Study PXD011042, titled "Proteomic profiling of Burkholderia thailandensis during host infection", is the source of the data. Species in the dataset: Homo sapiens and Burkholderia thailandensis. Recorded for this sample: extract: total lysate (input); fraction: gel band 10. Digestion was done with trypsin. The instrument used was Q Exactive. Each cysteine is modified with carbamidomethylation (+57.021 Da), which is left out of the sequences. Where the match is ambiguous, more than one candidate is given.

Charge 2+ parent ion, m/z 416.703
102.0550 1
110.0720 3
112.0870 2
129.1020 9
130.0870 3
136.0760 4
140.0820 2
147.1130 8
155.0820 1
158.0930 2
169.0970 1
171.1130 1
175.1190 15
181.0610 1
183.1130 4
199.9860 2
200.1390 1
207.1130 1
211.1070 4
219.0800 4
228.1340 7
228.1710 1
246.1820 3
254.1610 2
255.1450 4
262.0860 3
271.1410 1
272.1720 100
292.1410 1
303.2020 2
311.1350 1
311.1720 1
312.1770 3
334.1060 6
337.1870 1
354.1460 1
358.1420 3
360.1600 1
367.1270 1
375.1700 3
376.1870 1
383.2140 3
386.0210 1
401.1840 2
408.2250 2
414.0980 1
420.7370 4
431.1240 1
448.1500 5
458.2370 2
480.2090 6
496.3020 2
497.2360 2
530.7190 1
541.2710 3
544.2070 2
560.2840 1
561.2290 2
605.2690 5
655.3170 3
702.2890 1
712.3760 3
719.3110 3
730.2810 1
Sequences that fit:
* LNM(ox)ADPR - almost certain
Modified residues: oxidation on M3
Theoretical neutral mass: 831.3909 Da
Intensity explained: 68%
Bonds covered: 5 of 6
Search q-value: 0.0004
From protein: Probable Fe(2+)-trafficking protein (BTH_I1836, Q2SXI2)
Order taken from the database: A4-D5
Identified fragments: y2 at 272.1720, y1 at 175.1190, b2 at 228.1340, internal M(ox)AD at 334.1060, y5 at 605.2690, internal NM(ox)AD at 448.1500, internal M(ox)A at 219.0800, y2-NH3 at 255.1450, b2-NH3 at 211.1070, internal NM(ox) at 262.0860, y6-CH4SO at 655.3170, y6 at 719.3110, b3 at 375.1700, b3-NH3 at 358.1420, y5-CH4SO at 541.2710, y4 at 458.2370, b5 at 561.2290, y2-H2O at 254.1610, b5-NH3 at 544.2070, y1-NH3 at 158.0930, immonium R-NH3 at 112.0870, b5-CH4SO at 497.2360, b3-CH4SO at 311.1720, a2 at 200.1390, y6²⁺ at 360.1600, y6-NH3 at 702.2890